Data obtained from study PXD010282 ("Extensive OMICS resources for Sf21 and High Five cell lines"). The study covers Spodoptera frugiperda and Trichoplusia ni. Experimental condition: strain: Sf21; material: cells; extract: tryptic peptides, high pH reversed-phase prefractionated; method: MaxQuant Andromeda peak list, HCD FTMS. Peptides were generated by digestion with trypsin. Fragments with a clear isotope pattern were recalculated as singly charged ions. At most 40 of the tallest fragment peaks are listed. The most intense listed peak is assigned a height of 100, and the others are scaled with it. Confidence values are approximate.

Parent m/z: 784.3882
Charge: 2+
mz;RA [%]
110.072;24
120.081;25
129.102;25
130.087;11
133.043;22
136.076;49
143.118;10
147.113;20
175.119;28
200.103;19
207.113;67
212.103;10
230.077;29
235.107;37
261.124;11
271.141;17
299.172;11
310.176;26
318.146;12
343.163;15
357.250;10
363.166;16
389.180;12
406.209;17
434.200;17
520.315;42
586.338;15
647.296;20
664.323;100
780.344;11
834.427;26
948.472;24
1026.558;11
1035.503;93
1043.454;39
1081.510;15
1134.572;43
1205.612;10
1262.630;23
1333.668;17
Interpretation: AYAGAVSNGIPNMFR
Certainty: 99%
Lower-ranked matches: nothing close
Modified residues: none | Elemental formula: C69H106N20O20S | Theoretical neutral mass: 1566.7613 Da | Precursor mass error: +0.4 ppm | Matched intensity: 64% | Bonds covered: 9 of 14 | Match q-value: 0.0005 | From protein: Cytochrome b-c1 complex subunit 8 (LOC118263315, A0A2H1VN79) | Protein positions: 26-40
Peak identities: F immonium at 120.081, Y immonium at 136.076, y1 at 175.119, int AGA at 200.103, a2 at 207.113, int PN at 212.103, b2 at 235.107, int AGAV at 299.172, b4 at 363.166, a5 at 406.209, b5 at 434.200, y5-NH3 at 647.296, y5 at 664.323, y7 at 834.427, y8 at 948.472, y9 at 1035.503, y10 at 1134.572, y11 at 1205.612, y12 at 1262.630, y13 at 1333.668